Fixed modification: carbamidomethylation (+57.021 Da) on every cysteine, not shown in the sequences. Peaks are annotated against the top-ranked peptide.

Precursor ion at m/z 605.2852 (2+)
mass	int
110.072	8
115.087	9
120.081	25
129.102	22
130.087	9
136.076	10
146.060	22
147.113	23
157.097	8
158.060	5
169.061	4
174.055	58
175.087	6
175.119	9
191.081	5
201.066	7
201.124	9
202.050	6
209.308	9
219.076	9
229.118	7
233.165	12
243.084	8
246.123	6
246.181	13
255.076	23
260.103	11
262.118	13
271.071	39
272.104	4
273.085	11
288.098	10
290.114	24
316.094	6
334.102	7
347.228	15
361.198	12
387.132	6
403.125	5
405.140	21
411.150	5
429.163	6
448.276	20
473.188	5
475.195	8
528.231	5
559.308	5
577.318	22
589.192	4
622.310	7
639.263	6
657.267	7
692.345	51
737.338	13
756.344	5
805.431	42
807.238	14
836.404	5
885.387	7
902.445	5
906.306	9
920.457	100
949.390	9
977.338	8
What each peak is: y(1)-H2O (129.10), y(1)-NH3 (130.09), y(1) (147.11), internal TV (201.12), internal DL (229.12), y(2) (246.18), a(2) (262.12), b(2)-H2O (272.10), b(2) (290.11), internal W[Dioxidation]D (334.10), y(3) (347.23), b(3)-H2O (387.13), b(3) (405.14), y(4) (448.28), internal DLDE (473.19), y(5)-H2O (559.31), y(5) (577.32), y(6) (692.35), y(7) (805.43), y(8)-H2O (902.45), y(8) (920.46)
Possible peptides:
1. AW[Dioxidation]DLDETTVK (90%)
Mods: dioxidation on W2
Chemical formula: C52H80N12O21
Calculated monoisotopic mass: 1208.5561 Da
Mass error: -0.2 ppm
Matched intensity: 48%
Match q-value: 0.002
Order not shown by the fragments: A1-W2

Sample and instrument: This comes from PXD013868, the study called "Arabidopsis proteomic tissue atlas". Sampled organism(s): Arabidopsis thaliana. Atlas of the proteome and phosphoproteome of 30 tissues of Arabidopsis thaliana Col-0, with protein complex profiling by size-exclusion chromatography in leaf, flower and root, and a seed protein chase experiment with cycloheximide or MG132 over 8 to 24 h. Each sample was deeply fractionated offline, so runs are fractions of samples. Sample details: strain: Columbia-0; genotype: wild type. Protein cleavage by trypsin. The instrument was Q Exactive HF, and the fragmentation method was HCD.